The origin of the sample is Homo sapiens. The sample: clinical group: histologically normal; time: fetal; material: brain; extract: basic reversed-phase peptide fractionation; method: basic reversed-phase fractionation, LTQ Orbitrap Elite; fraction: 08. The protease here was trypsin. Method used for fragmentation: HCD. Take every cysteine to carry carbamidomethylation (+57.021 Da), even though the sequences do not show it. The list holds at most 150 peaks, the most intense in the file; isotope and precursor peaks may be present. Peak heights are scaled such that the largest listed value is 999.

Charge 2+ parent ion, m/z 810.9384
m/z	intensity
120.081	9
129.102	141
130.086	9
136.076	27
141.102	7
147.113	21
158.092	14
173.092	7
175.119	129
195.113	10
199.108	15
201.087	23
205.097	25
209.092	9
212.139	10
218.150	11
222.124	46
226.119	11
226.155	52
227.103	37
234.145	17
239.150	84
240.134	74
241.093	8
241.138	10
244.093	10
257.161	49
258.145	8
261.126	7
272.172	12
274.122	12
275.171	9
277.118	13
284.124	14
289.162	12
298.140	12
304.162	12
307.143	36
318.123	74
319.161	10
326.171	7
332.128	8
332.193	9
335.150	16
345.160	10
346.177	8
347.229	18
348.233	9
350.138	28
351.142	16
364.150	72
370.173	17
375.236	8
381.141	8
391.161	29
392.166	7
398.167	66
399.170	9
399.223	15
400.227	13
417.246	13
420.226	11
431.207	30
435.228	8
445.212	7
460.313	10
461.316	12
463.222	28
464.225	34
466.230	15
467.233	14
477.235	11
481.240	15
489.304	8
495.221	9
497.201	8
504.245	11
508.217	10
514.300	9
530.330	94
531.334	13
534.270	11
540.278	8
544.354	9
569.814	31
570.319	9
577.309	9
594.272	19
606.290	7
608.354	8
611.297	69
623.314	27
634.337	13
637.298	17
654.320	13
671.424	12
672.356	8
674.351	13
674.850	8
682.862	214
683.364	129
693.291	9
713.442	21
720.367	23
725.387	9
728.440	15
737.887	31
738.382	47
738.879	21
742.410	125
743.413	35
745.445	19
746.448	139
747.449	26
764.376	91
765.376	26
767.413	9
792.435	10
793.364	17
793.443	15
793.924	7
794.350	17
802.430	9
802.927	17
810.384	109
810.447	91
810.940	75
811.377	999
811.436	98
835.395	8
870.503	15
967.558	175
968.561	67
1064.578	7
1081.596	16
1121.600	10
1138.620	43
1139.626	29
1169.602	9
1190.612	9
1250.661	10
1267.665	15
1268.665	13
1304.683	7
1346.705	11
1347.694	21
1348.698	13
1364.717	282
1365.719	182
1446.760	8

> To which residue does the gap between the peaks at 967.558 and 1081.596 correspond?
With a residue mass of 114.043, asparagine (N) matches the gap of 114.038.

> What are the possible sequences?
KQPEGNPKPDIIER, probability 99%

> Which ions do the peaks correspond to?
158.09 [y1-17], 175.12 [y1], 199.11 [internal PE-28], 209.09 [internal PE-18], 226.12 [internal QP], 226.16 [internal PK], 227.10 [internal PE], 239.15 [b2-18], 240.13 [b2-17], 241.14 [b2-17 iso1], 257.16 [b2], 284.12 [internal PEG], 304.16 [y2], 326.17 [internal PDI], 398.17 [internal PEGN], 399.17 [internal PEGN iso1], 417.25 [y3], 466.23 [b4-17], 495.22 [internal PEGNP], 530.33 [y4], 531.33 [y4 iso1], 540.28 [b5], 569.81 [y10^2], 570.32 [y10^2 iso1], 623.31 [internal PEGNPK], 634.34 [y11^2], 637.30 [b6-17], 654.32 [b6], 674.35 [y12-17^2], 674.85 [y12-17^2 iso1], 682.86 [y12^2], 683.36 [y12^2 iso1], 725.39 [y6-17], 737.89 [y13-18^2], 738.38 [y13-17^2], 738.88 [y13-17^2 iso1], 742.41 [y6], 743.41 [y6 iso1], 802.43 [parent-17^2], 810.94 [parent^2], 811.44 [parent^2 iso1], 870.50 [y7], 967.56 [y8], 968.56 [y8 iso1], 1064.58 [y9-17], 1081.60 [y9], 1121.60 [y10-17], 1138.62 [y10], 1139.63 [y10 iso1], 1267.67 [y11], 1268.67 [y11 iso1], 1346.71 [y12-18], 1347.69 [y12-17], 1348.70 [y12-17 iso1], 1364.72 [y12], 1365.72 [y12 iso1], 1446.76 [b13]

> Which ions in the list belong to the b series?
b2, b5, b6 and b13.